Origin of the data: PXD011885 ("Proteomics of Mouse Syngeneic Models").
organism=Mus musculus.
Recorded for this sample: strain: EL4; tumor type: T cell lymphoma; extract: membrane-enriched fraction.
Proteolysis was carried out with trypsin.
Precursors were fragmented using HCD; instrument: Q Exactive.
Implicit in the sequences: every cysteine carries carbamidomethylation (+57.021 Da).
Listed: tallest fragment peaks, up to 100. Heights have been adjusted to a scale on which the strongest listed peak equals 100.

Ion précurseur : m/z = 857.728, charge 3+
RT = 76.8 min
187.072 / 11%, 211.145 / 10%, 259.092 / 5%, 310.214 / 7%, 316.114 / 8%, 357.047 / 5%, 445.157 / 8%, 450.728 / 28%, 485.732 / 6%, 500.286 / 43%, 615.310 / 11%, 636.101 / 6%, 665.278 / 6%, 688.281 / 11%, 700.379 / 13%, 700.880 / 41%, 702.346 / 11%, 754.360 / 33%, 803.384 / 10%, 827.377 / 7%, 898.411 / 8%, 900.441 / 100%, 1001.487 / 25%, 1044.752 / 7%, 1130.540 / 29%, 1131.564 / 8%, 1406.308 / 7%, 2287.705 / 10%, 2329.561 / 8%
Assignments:
y5: 500.29
y6 +D: 615.31
y7 +S: 702.35
y8 +T: 803.38
y9 +P: 900.44
y9(2+): 450.73
y10 +T: 1001.49
y11 +E: 1130.54
b2 +GE: 187.07
b3 +E: 316.11
b4 +E: 445.16
b7 +PLV: 754.36
b9 +GS: 898.41
int. PL: 211.15
int. EE: 259.09
int. PLV: 310.21
Peptide: GEEEPLVGSEDEAVETPTSDGPQAK [confident]
Mods: none
Monoisotopic mass: 2570.1508 Da
Matched intensity: 72%
Bond coverage: 12 of 24
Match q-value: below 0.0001
Protein: Leukosialin (Spn, P15702)
Location: 363-387
Observed mass: 2570.162 Da
Order taken from the database: G1-E2, P5-V7, G8-S9, E10-V14, G21-K25